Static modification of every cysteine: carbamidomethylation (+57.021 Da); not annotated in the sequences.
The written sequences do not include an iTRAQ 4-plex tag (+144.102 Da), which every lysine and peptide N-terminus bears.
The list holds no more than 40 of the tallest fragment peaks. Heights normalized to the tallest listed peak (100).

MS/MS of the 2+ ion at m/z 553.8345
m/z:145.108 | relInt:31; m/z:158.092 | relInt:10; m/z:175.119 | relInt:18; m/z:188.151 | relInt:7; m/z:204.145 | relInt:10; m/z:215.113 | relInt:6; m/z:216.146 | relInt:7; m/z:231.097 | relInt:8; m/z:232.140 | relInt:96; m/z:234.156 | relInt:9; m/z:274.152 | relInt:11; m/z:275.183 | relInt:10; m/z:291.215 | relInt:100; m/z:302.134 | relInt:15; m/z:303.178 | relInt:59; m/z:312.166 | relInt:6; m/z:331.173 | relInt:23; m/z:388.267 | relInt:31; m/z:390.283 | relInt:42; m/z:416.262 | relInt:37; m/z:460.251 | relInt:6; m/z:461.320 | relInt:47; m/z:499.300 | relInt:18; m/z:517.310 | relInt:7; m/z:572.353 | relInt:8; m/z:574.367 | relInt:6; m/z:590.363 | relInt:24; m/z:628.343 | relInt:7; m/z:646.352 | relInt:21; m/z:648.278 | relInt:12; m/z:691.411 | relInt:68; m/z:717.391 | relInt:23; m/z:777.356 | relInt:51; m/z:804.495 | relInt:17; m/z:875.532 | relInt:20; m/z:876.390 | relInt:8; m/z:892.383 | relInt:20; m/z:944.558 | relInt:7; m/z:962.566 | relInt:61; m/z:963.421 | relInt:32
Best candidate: SAITEAVK (prob. 99%)
Modifications: only the fixed ones | Elemental formula: C43[13C]6H87N11[15N]2O15 | Theoretical neutral mass: 1105.6587 Da | Precursor error: -3.8 ppm | Explained intensity: 70% | Cleavages seen: 7 of 7 | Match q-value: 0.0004 | Organism: Mus musculus | Specificity: one end was not made by the enzyme | Stretches of unproven order: none
Identified fragments:
291.215 → y1
390.283 → y2
461.320 → y3
590.363 → y4
691.411 → y5
804.495 → y6
875.532 → y7
232.140 → b1
303.178 → b2
416.262 → b3
517.310 → b4
646.352 → b5
717.391 → b6
572.353 → y4-H2O
499.300 → b4-H2O
628.343 → b5-H2O
204.145 → a1
275.183 → a2
388.267 → a3
231.097 → int TE
302.134 → int TEA
145.108 → intact tag

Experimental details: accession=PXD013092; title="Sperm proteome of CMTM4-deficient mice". The sample originates from Mus musculus. Conditions of this sample: material: sperm; itraq mix: Cmtm4 knockout and wild type. Digest: trypsin. These spectra were measured on Q Exactive.